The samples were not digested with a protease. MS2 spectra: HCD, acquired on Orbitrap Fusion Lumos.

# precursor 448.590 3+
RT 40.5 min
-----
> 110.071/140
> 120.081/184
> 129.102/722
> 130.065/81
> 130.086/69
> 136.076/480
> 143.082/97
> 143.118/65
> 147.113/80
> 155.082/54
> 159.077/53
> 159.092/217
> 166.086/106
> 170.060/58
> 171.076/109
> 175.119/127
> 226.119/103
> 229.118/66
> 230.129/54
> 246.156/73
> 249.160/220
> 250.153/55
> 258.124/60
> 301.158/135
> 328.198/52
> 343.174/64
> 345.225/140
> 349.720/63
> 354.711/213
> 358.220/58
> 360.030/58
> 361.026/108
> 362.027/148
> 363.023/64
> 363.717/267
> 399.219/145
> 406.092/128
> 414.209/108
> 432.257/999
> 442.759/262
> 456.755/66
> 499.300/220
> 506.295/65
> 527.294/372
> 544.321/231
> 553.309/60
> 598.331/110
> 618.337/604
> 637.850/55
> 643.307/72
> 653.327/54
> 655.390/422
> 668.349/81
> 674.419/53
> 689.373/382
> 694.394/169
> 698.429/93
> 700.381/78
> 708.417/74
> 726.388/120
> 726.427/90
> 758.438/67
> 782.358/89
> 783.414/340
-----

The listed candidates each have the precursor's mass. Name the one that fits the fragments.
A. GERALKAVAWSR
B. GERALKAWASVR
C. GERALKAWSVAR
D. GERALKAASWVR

C fits best. b and y ions matched to peaks: 10 for A, 12 for B, 14 for C and 11 for D.

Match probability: 0.99
Matched peaks:
* 159.08 = a2
* 159.09 = immonium W
* 175.12 = y1
* 230.13 = internal AW-CO
* 246.16 = y2
* 258.12 = internal AW
* 301.16 = y5-NH3^2
* 328.20 = b6^2
* 343.17 = b3
* 345.23 = y3
* 354.71 = b7-H2O^2
* 363.72 = b7^2
* 414.21 = b4
* 432.26 = y4
* 456.76 = b8^2
* 499.30 = a5
* 527.29 = b5
* 618.34 = y5
* 655.39 = b6
* 689.37 = y6
* 698.43 = a7
* 708.42 = b7-H2O
* 726.43 = b7